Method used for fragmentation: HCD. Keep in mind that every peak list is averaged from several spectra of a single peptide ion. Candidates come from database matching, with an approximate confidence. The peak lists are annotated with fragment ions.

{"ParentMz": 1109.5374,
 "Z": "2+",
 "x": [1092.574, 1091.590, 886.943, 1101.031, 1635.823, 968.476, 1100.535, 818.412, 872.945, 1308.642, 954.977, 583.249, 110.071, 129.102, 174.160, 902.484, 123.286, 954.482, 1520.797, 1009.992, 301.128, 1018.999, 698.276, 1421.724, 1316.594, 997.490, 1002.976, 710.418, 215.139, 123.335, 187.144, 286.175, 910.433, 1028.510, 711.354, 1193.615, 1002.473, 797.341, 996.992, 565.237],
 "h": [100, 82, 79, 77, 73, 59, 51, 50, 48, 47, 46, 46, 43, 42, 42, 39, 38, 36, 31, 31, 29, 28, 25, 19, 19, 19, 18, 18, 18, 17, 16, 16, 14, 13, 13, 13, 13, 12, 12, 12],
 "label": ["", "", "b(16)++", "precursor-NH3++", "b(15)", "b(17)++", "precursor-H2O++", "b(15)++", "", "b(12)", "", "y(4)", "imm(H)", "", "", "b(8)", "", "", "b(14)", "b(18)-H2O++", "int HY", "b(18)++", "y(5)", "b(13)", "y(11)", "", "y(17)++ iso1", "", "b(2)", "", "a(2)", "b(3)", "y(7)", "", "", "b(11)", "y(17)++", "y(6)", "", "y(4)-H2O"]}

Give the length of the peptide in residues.
Number of residues: 19.

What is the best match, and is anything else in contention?
TLAAQFNRPGHDIVDHYTY - high

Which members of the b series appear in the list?
b2, b3, b8, b11, b12, b13, b14, b15, b16, b17 and b18.

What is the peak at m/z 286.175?
Peak m/z 286.175 -> b(3): the first 3 residues (TLA), charge 1+.

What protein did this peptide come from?
Transketolase 1 (tktA, P27302), residues 132 to 150.

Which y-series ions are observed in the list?
y4, y5, y6, y7, y11 and y17.